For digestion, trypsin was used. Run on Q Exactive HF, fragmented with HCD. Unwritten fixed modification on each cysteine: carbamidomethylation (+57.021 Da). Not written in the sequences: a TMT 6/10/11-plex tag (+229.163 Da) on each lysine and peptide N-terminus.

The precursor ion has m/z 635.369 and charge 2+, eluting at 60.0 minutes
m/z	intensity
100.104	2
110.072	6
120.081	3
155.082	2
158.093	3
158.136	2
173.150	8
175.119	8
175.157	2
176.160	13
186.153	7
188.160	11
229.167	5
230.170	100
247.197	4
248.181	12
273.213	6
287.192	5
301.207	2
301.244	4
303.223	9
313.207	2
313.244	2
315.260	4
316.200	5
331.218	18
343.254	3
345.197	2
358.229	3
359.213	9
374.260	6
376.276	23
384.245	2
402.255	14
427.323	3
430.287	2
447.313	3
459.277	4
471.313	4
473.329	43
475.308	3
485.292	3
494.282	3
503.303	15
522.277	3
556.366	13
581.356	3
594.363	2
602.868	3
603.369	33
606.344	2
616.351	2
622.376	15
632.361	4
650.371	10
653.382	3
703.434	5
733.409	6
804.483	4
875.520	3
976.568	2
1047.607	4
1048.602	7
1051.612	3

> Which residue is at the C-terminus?
K, that is, lysine.

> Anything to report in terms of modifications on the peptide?
Yes. Modification(s): oxidation on M5.

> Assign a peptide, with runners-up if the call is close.
TATFM(+15.99)PK (confidence 99%)

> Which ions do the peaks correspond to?
y1 376.276
y2 473.329
b1 331.218
b2 402.255
b3 503.303
b4 650.371
y3-CH4SO 556.366
y4-CH4SO 703.434
y5-CH4SO 804.483
y6-CH4SO 875.520
b2-H2O 384.245
b3-H2O 485.292
b4-H2O 632.361
b5-CH4SO 733.409
a1 303.223
a2 374.260
a3 475.308
a4 622.376
precursor-CH4SO²⁺ 603.369
F immonium 120.081
whole tag 230.170

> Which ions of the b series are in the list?
b1, b2, b3 and b4.

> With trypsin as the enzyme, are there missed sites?
Missed cleavages: none.